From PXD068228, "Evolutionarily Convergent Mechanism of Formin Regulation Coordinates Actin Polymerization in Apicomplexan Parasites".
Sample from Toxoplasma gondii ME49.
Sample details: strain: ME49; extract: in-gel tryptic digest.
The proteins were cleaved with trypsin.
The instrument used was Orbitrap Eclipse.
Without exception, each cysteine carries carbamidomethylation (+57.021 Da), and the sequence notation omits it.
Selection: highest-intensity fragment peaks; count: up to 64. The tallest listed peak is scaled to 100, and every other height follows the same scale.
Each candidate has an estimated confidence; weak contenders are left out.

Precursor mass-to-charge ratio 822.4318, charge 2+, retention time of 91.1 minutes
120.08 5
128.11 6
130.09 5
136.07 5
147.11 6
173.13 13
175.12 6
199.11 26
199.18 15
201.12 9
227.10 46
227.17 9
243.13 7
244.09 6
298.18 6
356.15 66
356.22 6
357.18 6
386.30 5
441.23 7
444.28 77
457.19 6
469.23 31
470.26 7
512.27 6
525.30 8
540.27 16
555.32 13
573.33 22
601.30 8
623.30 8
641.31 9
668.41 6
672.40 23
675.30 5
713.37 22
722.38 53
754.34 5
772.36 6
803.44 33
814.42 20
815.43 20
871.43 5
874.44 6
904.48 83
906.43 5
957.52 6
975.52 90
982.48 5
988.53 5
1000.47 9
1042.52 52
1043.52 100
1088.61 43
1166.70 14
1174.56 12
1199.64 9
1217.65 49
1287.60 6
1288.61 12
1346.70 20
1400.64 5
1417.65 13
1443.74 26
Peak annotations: y1 +K 147.11, y4 +PSL 444.28, y5 +E 573.33, y6 +V 672.40, y7 +M 803.44, y8 +T 904.48, y9 +A 975.52, y10 +L 1088.61, y11 +E 1217.65, y12 +E 1346.70, y13 +P 1443.74, y13++ 722.38, b2 +VT 201.12, b3 +P 298.18, y1-NH3 130.09, y5-H2O 555.32, y9-H2O 957.52, y11-H2O 1199.64, y13-H2O++ 713.37, a2 173.13, int(TP) 199.11, int(PE) 227.10, int(EL) 243.13, int(PEE) 356.15, int(TPEE) 457.19, int(PEEL) 469.23, int(PEELA) 540.27
Top hit: VTPEELATMVEPSLK
ID confidence: 99%
Other contenders: n/a
Mods: none; Intensity explained: 65%; Bonds covered: 11 of 14; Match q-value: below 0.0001; Species: Toxoplasma gondii; Order not shown by the fragments: V1-T2, P12-L14